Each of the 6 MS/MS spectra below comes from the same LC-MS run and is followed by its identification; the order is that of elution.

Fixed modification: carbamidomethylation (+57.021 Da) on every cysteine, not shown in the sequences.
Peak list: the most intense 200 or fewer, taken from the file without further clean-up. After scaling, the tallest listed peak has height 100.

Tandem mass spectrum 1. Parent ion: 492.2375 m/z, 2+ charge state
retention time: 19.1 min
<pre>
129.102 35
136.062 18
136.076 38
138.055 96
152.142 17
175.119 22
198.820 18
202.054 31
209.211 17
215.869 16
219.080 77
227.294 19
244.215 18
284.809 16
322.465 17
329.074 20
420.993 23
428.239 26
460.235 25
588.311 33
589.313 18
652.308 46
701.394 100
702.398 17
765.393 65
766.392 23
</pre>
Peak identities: y1 +R (175.119) | y5 (652.308) | y6 +I (765.393) | b2 +AM(+15.99) (219.080) | y5-CH4SO (588.311) | y6-CH4SO (701.394) | p-CH4SO^2 (460.235) | y5-CH4SO+i (589.313) | y6-CH4SO+i (702.398) | y6+i (766.392)
Best candidate: AM(+15.99)ITM(+15.99)TQR
Match confidence: fairly high
Error: +2.9 ppm | Matched intensity: 50% | Organism: Entamoeba histolytica

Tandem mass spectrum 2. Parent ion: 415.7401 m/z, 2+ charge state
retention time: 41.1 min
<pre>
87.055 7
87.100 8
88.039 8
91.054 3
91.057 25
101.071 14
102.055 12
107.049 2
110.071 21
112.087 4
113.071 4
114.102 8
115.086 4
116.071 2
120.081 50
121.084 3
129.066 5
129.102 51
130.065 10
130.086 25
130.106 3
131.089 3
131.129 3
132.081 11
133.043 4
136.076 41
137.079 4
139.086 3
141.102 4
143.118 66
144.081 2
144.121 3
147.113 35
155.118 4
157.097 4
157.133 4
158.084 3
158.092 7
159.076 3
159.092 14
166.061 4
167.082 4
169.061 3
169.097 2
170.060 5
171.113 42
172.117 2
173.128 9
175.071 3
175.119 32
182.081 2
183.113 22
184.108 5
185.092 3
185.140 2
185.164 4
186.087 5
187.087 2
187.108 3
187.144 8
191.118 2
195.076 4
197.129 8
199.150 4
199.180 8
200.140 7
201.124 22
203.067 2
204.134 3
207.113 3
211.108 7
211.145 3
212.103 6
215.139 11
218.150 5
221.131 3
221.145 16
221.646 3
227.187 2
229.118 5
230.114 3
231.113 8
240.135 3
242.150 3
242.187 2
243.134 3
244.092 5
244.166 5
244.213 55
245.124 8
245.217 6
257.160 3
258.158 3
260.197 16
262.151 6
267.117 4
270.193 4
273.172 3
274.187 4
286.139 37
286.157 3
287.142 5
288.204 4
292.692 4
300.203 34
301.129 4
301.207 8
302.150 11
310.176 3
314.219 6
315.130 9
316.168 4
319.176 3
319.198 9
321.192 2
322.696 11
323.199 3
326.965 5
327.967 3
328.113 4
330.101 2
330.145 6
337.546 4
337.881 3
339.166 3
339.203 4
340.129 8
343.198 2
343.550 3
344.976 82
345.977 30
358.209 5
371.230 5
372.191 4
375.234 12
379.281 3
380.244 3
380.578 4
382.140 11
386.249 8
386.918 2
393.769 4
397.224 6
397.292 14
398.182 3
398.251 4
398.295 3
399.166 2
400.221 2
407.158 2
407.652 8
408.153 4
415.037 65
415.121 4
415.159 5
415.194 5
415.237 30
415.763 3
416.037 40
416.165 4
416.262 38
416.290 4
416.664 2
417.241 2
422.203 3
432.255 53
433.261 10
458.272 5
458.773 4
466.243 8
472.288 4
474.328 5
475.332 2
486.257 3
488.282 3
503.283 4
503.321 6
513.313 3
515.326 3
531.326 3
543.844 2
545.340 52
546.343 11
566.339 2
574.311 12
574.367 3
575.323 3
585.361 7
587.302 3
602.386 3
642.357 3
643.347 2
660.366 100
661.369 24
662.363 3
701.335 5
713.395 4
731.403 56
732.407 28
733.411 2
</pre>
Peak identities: y1 +R (175.119) | y2 +S (262.151) | y3 +L (375.234) | y4 +G (432.255) | y5 +L (545.340) | y5^2 (273.172) | y6 +D (660.366) | y7 +A (731.403) | b2 +VA (171.113) | b3 +D (286.139) | y1-NH3 (158.092) | y2-NH3 (245.124) | y3-NH3 (358.209) | y6-H2O (642.357) | y6-NH3 (643.347) | y7-H2O (713.395) | a2 (143.118) | internal-LGLS (371.230) | imm. D (88.039) | imm. R-NH3 (112.087) | a2+i (144.121) | b2+i (172.117) | b3+i (287.142) | y4+i (433.261) | y5+i (546.343) | y6+i (661.369) | y7+i (732.407) | y7+2i (733.411)
Best candidate: VADLGLSR
Match confidence: high
Error: -0.1 ppm | Matched intensity: 30% | Organism: Entamoeba histolytica

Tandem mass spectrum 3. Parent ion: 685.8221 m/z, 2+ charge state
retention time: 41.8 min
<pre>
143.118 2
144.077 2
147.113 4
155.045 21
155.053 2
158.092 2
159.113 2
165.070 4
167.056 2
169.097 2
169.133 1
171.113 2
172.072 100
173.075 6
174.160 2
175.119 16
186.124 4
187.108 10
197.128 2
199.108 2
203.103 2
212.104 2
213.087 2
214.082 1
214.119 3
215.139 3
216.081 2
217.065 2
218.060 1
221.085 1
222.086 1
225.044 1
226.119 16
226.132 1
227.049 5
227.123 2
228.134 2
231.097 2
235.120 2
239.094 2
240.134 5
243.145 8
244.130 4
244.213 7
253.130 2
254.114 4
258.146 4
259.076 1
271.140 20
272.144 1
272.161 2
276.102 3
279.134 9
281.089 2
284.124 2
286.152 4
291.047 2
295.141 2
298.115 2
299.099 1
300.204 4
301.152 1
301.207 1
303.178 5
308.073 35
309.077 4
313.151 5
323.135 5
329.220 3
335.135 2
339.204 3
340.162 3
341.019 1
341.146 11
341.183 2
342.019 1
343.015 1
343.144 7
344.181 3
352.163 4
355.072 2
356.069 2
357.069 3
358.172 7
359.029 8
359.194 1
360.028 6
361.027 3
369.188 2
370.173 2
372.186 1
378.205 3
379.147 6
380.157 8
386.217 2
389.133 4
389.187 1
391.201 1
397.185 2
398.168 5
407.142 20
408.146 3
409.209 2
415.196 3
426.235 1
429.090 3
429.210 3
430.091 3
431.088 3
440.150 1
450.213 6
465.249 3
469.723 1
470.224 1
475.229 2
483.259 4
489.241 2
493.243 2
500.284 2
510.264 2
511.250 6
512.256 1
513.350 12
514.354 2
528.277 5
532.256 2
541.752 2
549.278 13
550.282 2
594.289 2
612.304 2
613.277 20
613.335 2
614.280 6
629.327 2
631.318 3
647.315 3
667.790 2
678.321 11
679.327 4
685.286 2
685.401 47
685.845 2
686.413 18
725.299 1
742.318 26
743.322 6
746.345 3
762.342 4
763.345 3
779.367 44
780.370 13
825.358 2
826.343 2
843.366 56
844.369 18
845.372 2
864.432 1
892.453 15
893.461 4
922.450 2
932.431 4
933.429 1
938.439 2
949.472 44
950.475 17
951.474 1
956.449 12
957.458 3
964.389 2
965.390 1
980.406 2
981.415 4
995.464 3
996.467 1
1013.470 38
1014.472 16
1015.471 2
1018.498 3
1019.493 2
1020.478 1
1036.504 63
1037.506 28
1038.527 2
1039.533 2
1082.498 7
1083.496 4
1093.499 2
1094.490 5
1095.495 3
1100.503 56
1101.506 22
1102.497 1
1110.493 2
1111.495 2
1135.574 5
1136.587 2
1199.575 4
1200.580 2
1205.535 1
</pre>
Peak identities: y1 +R (175.119) | y2 +Q (303.178) | y3 +M(+15.99) (450.213) | y4 +Y (613.277) | y5 +E (742.318) | y6 +T (843.366) | y7 +L (956.449) | y8 +G (1013.470) | y9 +S (1100.503) | y10 +V (1199.575) | b2 +GN (172.072) | b3 +V (271.140) | b4 +S (358.172) | b5 +G (415.196) | b6 +L (528.277) | b7 +T (629.327) | y1-NH3 (158.092) | y2-NH3 (286.152) | y3-CH4SO (386.217) | y4-CH4SO (549.278) | y5-CH4SO (678.321) | y5-NH3 (725.299) | y6-CH4SO (779.367) | y6-H2O (825.358) | y6-NH3 (826.343) | y7-CH4SO (892.453) | y7-H2O (938.439) | y7-H2O^2 (469.723) | y8-CH4SO (949.472) | y8-H2O (995.464) | y9-CH4SO (1036.504) | y9-H2O (1082.498) | y9-H2O^2 (541.752) | y10-CH4SO (1135.574) | b2-NH3 (155.045) | b3-H2O (253.130) | b3-NH3 (254.114) | b4-H2O (340.162) | b4-NH3 (341.146) | b5-H2O (397.185) | b5-NH3 (398.168) | b6-H2O (510.264) | b6-NH3 (511.250) | b7-NH3 (612.304) | a2 (144.077) | a3 (243.145) | a6 (500.284) | internal-GL-CO (143.118) | internal-VS-CO (159.113) | internal-VS-H2O (169.097) | internal-GL (171.113) | internal-NV-CO (186.124) | internal-VS (187.108) | internal-LT-H2O (197.128) | internal-TE-CO (203.103) | internal-TE-H2O (213.087) | internal-NV (214.119) | internal-LT (215.139) | internal-VSG-H2O (226.119) | internal-TE (231.097) | internal-SGL-H2O (240.134) | internal-VSG (244.130) | internal-SGL (258.146) | internal-GLT (272.161) | internal-M(+15.99)Q (276.102) | internal-NVS (301.152) | internal-LTE (344.181) | internal-SGLT (359.194) | internal-EYM(+15.99) (440.150) | b2+i (173.075) | internal-VSG-H2O+i (227.123) | b3+i (272.144) | y7-H2O^2+i (470.224) | b6-NH3+i (512.256) | y4-CH4SO+i (550.282) | y4+i (614.280) | y5-CH4SO+i (679.327) | y5+i (743.322) | y6-CH4SO+i (780.370) | y6+i (844.369) | y6+2i (845.372) | y7-CH4SO+i (893.461) | y8-CH4SO+i (950.475) | y8-CH4SO+2i (951.474) | y7+i (957.458) | y8-H2O+i (996.467) | y8+i (1014.472) | y8+2i (1015.471) | y9-CH4SO+i (1037.506) | y9-H2O+i (1083.496) | y9+i (1101.506) | y10-CH4SO+i (1136.587) | y10+i (1200.580)
Best candidate: GNVSGLTEYM(+15.99)QR
Match confidence: high
Error: +0.0 ppm | Matched intensity: 69% | Organism: Entamoeba histolytica

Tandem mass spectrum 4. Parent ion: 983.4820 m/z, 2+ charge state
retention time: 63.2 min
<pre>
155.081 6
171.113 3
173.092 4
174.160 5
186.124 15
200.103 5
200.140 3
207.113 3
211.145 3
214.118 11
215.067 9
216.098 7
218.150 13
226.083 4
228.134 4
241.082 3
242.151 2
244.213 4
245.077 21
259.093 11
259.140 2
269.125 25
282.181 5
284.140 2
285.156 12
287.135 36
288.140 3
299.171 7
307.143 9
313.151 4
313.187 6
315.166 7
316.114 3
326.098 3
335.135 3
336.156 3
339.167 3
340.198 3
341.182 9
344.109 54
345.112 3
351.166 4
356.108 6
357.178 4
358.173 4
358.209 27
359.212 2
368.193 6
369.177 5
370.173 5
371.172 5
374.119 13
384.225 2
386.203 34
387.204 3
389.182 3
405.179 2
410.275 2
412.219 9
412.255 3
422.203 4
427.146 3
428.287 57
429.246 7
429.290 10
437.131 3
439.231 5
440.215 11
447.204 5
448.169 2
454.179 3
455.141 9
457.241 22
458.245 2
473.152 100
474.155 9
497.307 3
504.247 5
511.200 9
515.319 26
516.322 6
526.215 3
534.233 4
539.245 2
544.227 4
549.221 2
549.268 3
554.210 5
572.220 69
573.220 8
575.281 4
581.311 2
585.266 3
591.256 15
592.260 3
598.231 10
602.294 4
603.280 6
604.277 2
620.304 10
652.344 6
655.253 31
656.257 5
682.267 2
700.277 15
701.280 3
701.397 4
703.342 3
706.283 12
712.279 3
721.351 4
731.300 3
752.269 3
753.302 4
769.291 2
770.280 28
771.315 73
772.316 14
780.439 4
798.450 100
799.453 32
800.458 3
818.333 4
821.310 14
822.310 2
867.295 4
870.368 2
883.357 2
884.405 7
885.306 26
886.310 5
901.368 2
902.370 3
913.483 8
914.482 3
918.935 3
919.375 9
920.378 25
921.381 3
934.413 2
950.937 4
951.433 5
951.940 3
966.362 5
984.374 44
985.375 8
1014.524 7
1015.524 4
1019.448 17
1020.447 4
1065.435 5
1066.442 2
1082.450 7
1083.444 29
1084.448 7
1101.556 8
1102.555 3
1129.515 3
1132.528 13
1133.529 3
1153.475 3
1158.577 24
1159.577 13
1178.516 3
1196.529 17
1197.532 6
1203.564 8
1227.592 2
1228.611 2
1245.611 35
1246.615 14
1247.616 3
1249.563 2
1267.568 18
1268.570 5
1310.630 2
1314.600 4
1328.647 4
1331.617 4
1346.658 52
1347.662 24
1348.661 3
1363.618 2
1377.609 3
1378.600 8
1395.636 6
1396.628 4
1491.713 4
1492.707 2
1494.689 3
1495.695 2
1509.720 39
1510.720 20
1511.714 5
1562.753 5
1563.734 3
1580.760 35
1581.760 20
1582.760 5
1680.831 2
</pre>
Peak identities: y2 +AK (218.150) | y4 +PL (428.287) | y5 +S (515.319) | y6 +W (701.397) | y7 +P (798.450) | y8 +D (913.483) | y9 +T (1014.524) | y10 +S (1101.556) | y11 +G (1158.577) | y12 +S (1245.611) | y13 +T (1346.658) | y14 +Y (1509.720) | y15 +A (1580.760) | b2 +AT (173.092) | b3 +N (287.135) | b4 +V (386.203) | b5 +A (457.241) | b6 +Y (620.304) | b7 +T (721.351) | y2-H2O (200.140) | y4-H2O (410.275) | y5-H2O (497.307) | y7-H2O (780.439) | y12-H2O (1227.592) | y13-H2O (1328.647) | y14-H2O (1491.713) | y15-H2O (1562.753) | y15-NH3 (1563.734) | b2-H2O (155.081) | b3-H2O (269.125) | b4-H2O (368.193) | b4-NH3 (369.177) | b5-H2O (439.231) | b5-NH3 (440.215) | b6-H2O (602.294) | b6-NH3 (603.280) | b7-H2O (703.342) | a3 (259.140) | a4 (358.209) | a5 (429.246) | internal-PLA (282.181) | internal-NVA (285.156) | internal-TNV (315.166) | internal-AYT (336.156) | internal-PWS (371.172) | internal-PWSPL (581.311) | internal-PWSPLA (652.344) | b3+i (288.140) | a4+i (359.212) | b4+i (387.204) | y4+i (429.290) | b5+i (458.245) | y5+i (516.322) | y7+i (799.453) | y7+2i (800.458) | y8+i (914.482) | y9+i (1015.524) | y10+i (1102.555) | y11+i (1159.577) | y12+i (1246.615) | y12+2i (1247.616) | y13+i (1347.662) | y13+2i (1348.661) | y14-H2O+i (1492.707) | y14+i (1510.720) | y14+2i (1511.714) | y15+i (1581.760) | y15+2i (1582.760)
Best candidate: ATNVAYTSGSTDPWSPLAK
Match confidence: high
Error: +0.8 ppm | Matched intensity: 43% | Organism: Entamoeba histolytica

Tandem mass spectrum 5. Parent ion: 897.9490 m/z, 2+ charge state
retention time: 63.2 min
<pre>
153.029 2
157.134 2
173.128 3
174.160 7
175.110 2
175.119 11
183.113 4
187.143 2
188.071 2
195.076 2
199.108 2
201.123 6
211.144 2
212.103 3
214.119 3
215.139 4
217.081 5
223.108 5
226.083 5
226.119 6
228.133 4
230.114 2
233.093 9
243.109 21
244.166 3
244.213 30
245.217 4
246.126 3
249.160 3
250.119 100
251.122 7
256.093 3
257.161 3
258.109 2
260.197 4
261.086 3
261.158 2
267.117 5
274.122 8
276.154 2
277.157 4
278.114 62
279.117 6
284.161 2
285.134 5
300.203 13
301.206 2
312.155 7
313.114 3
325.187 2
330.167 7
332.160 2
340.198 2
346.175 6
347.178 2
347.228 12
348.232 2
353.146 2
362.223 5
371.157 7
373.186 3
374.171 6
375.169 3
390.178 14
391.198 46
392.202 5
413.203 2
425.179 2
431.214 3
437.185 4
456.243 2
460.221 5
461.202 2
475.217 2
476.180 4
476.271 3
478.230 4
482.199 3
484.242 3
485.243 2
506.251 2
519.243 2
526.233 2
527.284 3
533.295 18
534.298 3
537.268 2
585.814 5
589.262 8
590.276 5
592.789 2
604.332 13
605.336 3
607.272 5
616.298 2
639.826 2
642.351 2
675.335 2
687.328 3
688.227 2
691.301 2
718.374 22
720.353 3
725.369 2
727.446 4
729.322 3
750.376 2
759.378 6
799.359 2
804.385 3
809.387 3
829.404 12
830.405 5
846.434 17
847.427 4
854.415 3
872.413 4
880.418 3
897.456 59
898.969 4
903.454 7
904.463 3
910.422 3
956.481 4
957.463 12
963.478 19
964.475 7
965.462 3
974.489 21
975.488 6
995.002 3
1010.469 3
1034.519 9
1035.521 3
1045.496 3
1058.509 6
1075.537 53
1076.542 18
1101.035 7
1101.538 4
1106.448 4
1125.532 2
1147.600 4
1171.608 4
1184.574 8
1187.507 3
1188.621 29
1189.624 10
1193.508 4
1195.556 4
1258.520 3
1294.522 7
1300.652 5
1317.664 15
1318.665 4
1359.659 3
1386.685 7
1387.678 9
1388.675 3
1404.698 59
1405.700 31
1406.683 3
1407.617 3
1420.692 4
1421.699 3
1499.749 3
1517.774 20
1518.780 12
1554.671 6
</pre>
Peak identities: y2 +LK (260.197) | y3 +S (347.228) | y4 +E (476.271) | y5 +G (533.295) | y6 +A (604.332) | y7 +N (718.374) | y8 +Q (846.434) | y9 +Q (974.489) | y10 +T (1075.537) | y11 +L (1188.621) | y12 +E (1317.664) | y13 +S (1404.698) | y14 +I (1517.774) | b2 +NY (278.114) | b3 +I (391.198) | b4 +S (478.230) | b5 +E (607.272) | b6 +L (720.353) | y8-NH3 (829.404) | y9-H2O (956.481) | y9-NH3 (957.463) | y10-NH3 (1058.509) | y11-H2O^2 (585.814) | y13-H2O (1386.685) | y13-NH3 (1387.678) | b2-NH3 (261.086) | b3-H2O (373.186) | b3-NH3 (374.171) | b4-H2O (460.221) | b4-NH3 (461.202) | b5-H2O (589.262) | b7-NH3 (804.385) | a2 (250.119) | internal-IS-CO (173.128) | internal-IS-H2O (183.113) | internal-LT-CO (187.143) | internal-IS (201.123) | internal-TQ-H2O (212.103) | internal-LT (215.139) | internal-SE (217.081) | internal-TQ (230.114) | internal-QN (243.109) | internal-YI-CO (249.160) | internal-AGE (258.109) | internal-YI (277.157) | internal-ISE-H2O (312.155) | internal-ISE (330.167) | internal-SELT (431.214) | a2+i (251.122) | b2+i (279.117) | y3+i (348.232) | b3+i (392.202) | y5+i (534.298) | y6+i (605.336) | y8-NH3+i (830.405) | y9+i (975.488) | y10+i (1076.542) | y11+i (1189.624) | y12+i (1318.665) | y13-NH3+i (1388.675) | y13+i (1405.700) | y14+i (1518.780)
Best candidate: NYISELTQQNAGESLK
Match confidence: high
Error: +2.2 ppm | Matched intensity: 61% | Organism: Entamoeba histolytica
Looks chimeric with: NYPGSEIAPYIAGGEEK (2+), giving y2 (276.154) | b3 (375.169) | y5 (519.243) | y6 (590.276) | y9 (963.478) | y10 (1034.519) | y11 (1147.600) | y14 (1420.692)

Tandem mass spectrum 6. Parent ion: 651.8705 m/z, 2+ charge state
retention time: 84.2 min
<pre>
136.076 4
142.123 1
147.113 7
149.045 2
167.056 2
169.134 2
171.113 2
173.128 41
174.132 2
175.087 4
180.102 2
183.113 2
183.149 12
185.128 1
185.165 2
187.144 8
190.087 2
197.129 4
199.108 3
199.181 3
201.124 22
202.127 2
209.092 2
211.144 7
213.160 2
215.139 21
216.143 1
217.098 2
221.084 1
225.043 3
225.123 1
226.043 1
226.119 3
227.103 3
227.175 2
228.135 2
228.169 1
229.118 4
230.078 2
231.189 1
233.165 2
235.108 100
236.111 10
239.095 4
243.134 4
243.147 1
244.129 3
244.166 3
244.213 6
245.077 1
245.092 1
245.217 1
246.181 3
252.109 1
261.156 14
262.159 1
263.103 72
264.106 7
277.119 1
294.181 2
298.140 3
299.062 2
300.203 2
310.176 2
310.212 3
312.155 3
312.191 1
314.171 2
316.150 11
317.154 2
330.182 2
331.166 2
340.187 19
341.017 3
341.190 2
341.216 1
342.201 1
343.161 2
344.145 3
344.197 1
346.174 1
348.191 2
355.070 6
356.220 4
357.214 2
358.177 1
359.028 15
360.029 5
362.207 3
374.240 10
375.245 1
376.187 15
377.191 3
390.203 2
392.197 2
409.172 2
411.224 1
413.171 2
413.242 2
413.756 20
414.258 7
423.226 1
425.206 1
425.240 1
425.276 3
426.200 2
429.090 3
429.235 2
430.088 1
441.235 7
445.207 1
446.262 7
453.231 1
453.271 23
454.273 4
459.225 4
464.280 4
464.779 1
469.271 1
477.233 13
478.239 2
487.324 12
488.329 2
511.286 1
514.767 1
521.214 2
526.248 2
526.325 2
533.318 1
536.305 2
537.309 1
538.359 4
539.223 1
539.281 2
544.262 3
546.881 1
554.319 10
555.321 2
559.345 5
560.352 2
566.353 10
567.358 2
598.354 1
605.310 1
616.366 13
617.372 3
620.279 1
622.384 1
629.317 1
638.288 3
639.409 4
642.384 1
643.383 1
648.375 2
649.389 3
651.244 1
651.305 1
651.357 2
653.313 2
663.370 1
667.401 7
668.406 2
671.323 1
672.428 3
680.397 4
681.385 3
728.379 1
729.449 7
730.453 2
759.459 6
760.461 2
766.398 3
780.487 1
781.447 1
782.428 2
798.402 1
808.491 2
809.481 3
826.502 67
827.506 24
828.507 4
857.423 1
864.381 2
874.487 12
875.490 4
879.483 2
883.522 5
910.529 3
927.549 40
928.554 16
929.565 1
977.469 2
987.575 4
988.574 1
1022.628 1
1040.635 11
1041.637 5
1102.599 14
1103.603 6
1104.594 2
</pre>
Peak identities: y1 +K (147.113) | y2 +N (261.156) | y3 +L (374.240) | y4 +L (487.324) | y5 +E (616.366) | y6 +I (729.449) | y7 +P (826.502) | y7^2 (413.756) | y8 +T (927.549) | y8^2 (464.280) | y9 +I (1040.635) | b2 +DF (263.103) | b3 +I (376.187) | b4 +T (477.233) | y2-H2O (243.147) | y2-NH3 (244.129) | y3-NH3 (357.214) | y5-H2O (598.354) | y6-H2O^2 (356.220) | y7-H2O (808.491) | y7-NH3 (809.481) | y8-NH3 (910.529) | y9-H2O (1022.628) | b2-H2O (245.092) | b3-H2O (358.177) | b4-H2O (459.225) | b7-H2O (798.402) | a2 (235.108) | a3 (348.191) | internal-TP-CO (171.113) | internal-PI-CO (183.149) | internal-IT-CO (187.144) | internal-IT-H2O (197.129) | internal-TP (199.108) | internal-LL-CO (199.181) | internal-PI (211.144) | internal-IT (215.139) | internal-IE-H2O (225.123) | internal-LL (227.175) | internal-LN (228.135) | internal-IE (243.134) | internal-ITP-H2O (294.181) | internal-ITP (312.191) | internal-PIE (340.187) | internal-LLN (341.216) | internal-FIT-H2O (344.197) | internal-FIT (362.207) | internal-ITPI (425.276) | internal-TPIE (441.235) | internal-PIEL (453.271) | internal-PIELL (566.353) | internal-PIELLN (680.397) | internal-IT+i (216.143) | a2+i (236.111) | y2+i (262.159) | b2+i (264.106) | internal-PIE+i (341.190) | y3+i (375.245) | b3+i (377.191) | y7^2+i (414.258) | internal-PIEL+i (454.273) | y8^2+i (464.779) | b4+i (478.239) | y4+i (488.329) | internal-PIELL+i (567.358) | y5+i (617.372) | y6+i (730.453) | y7+i (827.506) | y7+2i (828.507) | y8+i (928.554) | y8+2i (929.565) | y9+i (1041.637)
Best candidate: DFITPIELLNK
Match confidence: high
Error: +2.6 ppm | Matched intensity: 63% | Organism: Entamoeba histolytica
Looks chimeric with: NHADTVPELVILLDDYK (3+), giving b2 (252.109) | y2 (310.176) | y3 (425.206) | b5 (539.223) | b6 (638.288) | y5 (653.313) | y6 (766.398) | b8 (864.381) | y7 (879.483) | b9 (977.469)

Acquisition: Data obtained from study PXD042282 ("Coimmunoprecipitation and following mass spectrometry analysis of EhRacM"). Taxonomy: Entamoeba histolytica HM-1:IMSS. Conditions of this sample: strain: HM-1:IMSS; material: trophozoites; genotype: HA-EhRacM overexpression; treatment: DSP crosslinking; medium: BIS medium; extract: anti-HA co-immunoprecipitation eluate. Proteolysis: trypsin. Measured on Orbitrap Fusion Lumos.